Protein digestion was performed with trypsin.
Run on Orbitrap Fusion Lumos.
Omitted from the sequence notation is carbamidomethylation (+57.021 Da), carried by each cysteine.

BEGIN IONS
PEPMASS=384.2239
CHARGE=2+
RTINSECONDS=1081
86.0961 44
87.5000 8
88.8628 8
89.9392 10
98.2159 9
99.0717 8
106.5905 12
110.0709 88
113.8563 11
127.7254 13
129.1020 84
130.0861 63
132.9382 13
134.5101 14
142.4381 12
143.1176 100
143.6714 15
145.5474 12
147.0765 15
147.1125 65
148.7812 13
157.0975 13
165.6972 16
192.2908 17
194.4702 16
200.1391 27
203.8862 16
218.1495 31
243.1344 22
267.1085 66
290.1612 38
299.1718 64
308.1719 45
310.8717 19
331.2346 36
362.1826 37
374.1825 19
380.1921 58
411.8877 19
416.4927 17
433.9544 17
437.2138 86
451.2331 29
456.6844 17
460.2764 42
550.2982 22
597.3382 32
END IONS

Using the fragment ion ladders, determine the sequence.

In neutral form, the 2+ precursor at m/z 384.2239 has a mass of 766.433 Da.

y ladder (C-terminus first), start = water + proton (19.018):
y1 147.1125: +128.0947 = K
y2 218.1495: +71.0370 = A
y3 331.2346: +113.0851 = L/I
y4 460.2764: +129.0418 = E
y5 597.3382: +137.0618 = H
Difference between MH+ and the last y ion: 170.10 = a gap consistent with A + V, or G + L/I

b fragments, read from the N-terminus, starting with one proton (1.007):
b? 308.1719: +307.1646 = a gap, not read here
b? 437.2138: +129.0419 = E
b? 550.2982: +113.0844 = L/I
MH+ minus water minus the last b ion: 199.13 = a gap consistent with A + K

Partial sequence: (170.10 Da)HELAK. Each L may be isoleucine.

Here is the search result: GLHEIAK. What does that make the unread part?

The gap of 170.10 is GL, calculated 170.106.
Peptide mass: 766.434 Da (calculated).

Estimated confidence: 99%
Assigned peaks:
86.0961 → immonium L/I
110.0709 → immonium H
129.1020 → y1-H2O
130.0861 → y1-NH3
143.1176 → a2
147.1125 → y1
200.1391 → y2-H2O
218.1495 → y2
243.1344 → internal EI
267.1085 → internal HE
290.1612 → b3-H2O
299.1718 → y5++
308.1719 → b3
331.2346 → y3
362.1826 → internal LHE-H2O
380.1921 → internal LHE
437.2138 → b4
451.2331 → internal HEIA
460.2764 → y4
550.2982 → b5
597.3382 → y5